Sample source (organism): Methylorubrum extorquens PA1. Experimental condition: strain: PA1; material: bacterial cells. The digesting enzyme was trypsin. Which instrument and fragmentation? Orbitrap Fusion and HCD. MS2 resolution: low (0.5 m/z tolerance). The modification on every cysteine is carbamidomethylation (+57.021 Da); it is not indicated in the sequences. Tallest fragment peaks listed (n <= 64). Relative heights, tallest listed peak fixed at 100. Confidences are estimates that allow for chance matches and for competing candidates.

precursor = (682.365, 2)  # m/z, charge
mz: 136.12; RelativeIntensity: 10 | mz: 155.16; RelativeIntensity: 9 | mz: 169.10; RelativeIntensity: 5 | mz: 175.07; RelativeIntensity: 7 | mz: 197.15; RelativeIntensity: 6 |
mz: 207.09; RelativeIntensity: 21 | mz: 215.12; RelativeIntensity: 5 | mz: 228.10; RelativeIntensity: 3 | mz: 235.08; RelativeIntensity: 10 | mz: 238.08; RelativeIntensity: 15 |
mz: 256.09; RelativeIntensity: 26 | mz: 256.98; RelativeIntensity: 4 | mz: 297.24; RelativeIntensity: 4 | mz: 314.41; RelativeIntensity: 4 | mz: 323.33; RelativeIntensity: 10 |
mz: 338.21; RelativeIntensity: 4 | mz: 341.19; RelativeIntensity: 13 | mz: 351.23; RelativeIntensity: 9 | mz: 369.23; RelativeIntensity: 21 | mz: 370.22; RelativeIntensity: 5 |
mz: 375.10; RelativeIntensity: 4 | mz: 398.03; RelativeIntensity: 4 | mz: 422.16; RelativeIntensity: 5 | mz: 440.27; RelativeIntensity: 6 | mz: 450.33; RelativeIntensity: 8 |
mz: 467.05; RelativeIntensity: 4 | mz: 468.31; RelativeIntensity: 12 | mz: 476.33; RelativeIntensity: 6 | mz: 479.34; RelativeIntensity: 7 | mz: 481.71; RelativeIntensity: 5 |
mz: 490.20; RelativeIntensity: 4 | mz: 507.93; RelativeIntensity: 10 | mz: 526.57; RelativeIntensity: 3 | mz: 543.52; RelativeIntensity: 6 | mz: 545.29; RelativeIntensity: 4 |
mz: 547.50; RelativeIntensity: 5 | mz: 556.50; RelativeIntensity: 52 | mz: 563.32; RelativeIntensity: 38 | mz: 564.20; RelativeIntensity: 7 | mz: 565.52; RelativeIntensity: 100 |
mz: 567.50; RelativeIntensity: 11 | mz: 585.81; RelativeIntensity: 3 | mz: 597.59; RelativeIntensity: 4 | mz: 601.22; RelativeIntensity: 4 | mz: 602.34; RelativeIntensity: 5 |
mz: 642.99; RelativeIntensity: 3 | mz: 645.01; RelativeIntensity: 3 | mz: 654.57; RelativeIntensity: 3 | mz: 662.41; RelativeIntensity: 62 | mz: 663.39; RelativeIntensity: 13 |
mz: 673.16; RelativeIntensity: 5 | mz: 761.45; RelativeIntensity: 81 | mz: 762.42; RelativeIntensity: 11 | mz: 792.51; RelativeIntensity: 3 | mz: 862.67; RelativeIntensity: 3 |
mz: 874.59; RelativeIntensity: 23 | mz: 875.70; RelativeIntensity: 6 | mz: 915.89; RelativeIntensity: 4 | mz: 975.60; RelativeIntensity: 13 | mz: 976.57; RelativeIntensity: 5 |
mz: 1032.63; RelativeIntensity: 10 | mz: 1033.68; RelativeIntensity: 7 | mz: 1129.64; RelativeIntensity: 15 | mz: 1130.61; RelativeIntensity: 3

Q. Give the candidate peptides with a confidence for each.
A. YAPGTIVVSTAER
Match probability: 0.99

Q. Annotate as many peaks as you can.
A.
y1	175.07
y3	375.10
y4	476.33
y5	563.32
y6	662.41
y7	761.45
y8	874.59
y9	975.60
y10	1032.63
y11	1129.64
y11^2	565.52
b2	235.08
b5	490.20
y5-H2O	545.29
y10-H2O^2	507.93
y11-H2O^2	556.50
a2	207.09
y5 M+1	564.20
y6 M+1	663.39
y7 M+1	762.42
y8 M+1	875.70
y9 M+1	976.57
y10 M+1	1033.68
y11 M+1	1130.61

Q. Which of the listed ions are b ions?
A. b2 and b5.

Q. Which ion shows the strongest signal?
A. The identity of the m/z 565.52 peak is y11^2: the last 11 residues (PGTIVVSTAER), charge 2+.

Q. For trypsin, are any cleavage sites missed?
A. The peptide contains none.

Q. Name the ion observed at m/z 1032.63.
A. The annotation at m/z 1032.63 is y10, which stands for the last 10 residues (GTIVVSTAER), charge 1+.